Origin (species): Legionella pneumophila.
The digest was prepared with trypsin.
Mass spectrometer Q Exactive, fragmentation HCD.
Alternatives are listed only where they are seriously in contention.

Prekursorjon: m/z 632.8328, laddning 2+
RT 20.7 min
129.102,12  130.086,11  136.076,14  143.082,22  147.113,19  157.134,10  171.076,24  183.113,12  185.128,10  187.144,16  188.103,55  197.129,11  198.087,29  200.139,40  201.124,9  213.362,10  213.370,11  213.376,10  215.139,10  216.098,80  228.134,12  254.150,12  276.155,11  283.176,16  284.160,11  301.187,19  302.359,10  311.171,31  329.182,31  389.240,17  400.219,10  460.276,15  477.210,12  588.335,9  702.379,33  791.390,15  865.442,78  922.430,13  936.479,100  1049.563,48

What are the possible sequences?
* NTLAYNQALEK [0.99]

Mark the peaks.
[(129.10, "y(1)-H2O"), (130.09, "y(1)-NH3"), (136.08, "imm(Y)"), (147.11, "y(1)"), (157.13, "int LA-CO"), (185.13, "int LA"), (187.14, "int TL-CO"), (188.10, "a(2)"), (197.13, "int TL-H2O"), (198.09, "b(2)-H2O"), (215.14, "int TL"), (216.10, "b(2)"), (276.16, "y(2)"), (301.19, "a(3)"), (311.17, "b(3)-H2O"), (329.18, "b(3)"), (389.24, "y(3)"), (400.22, "b(4)"), (460.28, "y(4)"), (477.21, "int AYNQ"), (588.34, "y(5)"), (702.38, "y(6)"), (865.44, "y(7)"), (936.48, "y(8)"), (1049.56, "y(9)")]

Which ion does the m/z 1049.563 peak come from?
m/z 1049.563, ion y(9), the last 9 residues (LAYNQALEK), charge 1+.

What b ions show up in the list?
b2, b3 and b4.